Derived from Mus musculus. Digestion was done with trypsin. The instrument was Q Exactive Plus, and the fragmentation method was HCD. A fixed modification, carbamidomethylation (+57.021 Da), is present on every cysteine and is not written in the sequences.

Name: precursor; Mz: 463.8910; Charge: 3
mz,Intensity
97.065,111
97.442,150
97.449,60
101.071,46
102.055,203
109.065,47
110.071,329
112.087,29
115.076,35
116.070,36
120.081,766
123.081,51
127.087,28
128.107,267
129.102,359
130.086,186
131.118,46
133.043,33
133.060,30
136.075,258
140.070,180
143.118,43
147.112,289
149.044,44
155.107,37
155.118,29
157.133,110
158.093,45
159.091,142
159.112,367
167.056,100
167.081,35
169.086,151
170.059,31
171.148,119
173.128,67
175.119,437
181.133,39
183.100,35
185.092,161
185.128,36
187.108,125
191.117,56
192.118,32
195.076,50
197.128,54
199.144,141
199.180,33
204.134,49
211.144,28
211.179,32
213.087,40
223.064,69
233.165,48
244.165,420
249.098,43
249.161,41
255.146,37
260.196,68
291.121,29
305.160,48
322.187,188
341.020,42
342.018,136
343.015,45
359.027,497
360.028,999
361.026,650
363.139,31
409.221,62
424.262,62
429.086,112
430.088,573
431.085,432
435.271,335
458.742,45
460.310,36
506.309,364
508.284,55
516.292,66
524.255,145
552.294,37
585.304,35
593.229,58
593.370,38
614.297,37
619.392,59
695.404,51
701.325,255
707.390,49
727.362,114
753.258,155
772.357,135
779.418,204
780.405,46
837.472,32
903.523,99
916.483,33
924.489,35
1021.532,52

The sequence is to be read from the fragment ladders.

For the precursor at m/z 463.8910 in charge state 3+, the neutral mass is 1388.651 Da.

y series, read from the C-terminus, starting from water plus a proton (19.018):
y1 175.119: +156.101 = R
y2 322.187: +147.068 = F
y3 435.271: +113.084 = L/I
y4 506.309: +71.038 = A
y5 619.392: +113.083 = L/I
y6 779.418: +160.026 = C(+57.02)
y7 916.483: +137.065 = H
From the end of the y ladder to the whole peptide (MH+): 473.18 = a gap (residues unknown)

These singly charged ions give only part of the sequence: [gap 473.18]HCLALFR. Any L could be I.

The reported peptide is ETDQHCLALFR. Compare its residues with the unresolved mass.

473.18 = ETDQ (calculated 473.176)
Calculated mass 1388.651 Da; observed 1388.651 Da.

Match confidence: confident
Labelled peaks: Q immonium at 101.07; a1 at 102.06; H immonium at 110.07; R-NH3 immonium at 112.09; F immonium at 120.08; C(cam) immonium at 133.04; y1-NH3 at 158.09; y1 at 175.12; b2-H2O at 213.09; y2-NH3 at 305.16; y2 at 322.19; y3 at 435.27; y7^2 at 458.74; y4 at 506.31; b5-H2O at 593.23; y5 at 619.39; b6-H2O at 753.26; y6 at 779.42; y7 at 916.48